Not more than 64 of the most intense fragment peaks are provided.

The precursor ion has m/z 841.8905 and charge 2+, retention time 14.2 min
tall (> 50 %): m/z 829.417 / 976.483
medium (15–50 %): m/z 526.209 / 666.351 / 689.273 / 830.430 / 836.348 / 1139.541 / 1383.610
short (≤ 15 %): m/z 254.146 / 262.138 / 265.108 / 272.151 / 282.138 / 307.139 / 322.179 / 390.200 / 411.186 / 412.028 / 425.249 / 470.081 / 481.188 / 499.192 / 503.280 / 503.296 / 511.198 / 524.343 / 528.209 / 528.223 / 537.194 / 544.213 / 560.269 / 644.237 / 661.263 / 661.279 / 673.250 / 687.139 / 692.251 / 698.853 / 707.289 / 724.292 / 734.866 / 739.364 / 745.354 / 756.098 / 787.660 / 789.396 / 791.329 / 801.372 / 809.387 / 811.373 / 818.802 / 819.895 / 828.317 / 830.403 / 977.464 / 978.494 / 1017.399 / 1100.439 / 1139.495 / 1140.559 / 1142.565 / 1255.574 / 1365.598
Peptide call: E[Carbamidomethyl]LEDYFYYSQIR (confidence 40%) / [Carbamidomethyl]-ELEDYFYYSQIR (confidence 20%) / other (confidence 40%)
Precursor neutral mass: 1681.766 Da
Matched peaks, assuming the first: [(282.138, "b2-H2O"), (411.186, "b3-H2O"), (503.296, "y4"), (526.209, "b4-H2O"), (544.213, "b4"), (666.351, "y5"), (689.273, "b5-H2O"), (707.289, "b5"), (829.417, "y6"), (836.348, "b6-H2O"), (976.483, "y7"), (1017.399, "b7"), (1139.541, "y8"), (1365.598, "y10-H2O"), (1383.610, "y10")]

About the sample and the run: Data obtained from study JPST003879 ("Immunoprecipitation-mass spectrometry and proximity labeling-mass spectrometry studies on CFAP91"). The biological source of the sample is Mus musculus. Sample conditions: method: nanoLC-MS/MS, timsTOF Pro. Proteolysis: trypsin.